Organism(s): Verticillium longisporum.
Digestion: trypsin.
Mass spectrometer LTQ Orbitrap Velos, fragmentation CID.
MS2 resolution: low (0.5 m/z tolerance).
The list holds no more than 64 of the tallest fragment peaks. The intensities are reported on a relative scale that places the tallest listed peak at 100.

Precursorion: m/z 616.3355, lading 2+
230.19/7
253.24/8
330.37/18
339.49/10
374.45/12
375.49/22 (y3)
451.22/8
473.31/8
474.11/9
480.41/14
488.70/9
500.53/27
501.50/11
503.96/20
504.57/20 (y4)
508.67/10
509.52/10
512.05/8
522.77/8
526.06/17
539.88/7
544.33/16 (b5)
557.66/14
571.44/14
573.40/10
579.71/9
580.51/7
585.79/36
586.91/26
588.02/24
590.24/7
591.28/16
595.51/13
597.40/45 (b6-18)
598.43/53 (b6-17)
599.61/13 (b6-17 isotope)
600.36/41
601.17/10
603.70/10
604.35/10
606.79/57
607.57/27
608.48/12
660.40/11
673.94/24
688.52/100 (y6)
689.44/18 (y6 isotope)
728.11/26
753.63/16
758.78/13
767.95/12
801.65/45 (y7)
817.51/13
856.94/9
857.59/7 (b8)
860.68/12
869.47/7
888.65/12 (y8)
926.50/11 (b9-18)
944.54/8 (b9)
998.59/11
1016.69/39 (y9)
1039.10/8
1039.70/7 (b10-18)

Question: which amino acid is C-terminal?
Arginine, written R.

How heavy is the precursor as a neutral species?
In daltons, 1230.656, from (m/z − 1.00728) × 2.

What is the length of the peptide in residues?
It contains 11 residues.

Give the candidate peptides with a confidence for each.
SQQSIAIESIR
Match confidence: firm

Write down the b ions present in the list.
b5, b8 and b9.

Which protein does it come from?
Cell surface mannoprotein MP65 like (HYQ45_018485, A0A8I3AHF9), residues 386 to 396; number of other genes with the same peptide: 3.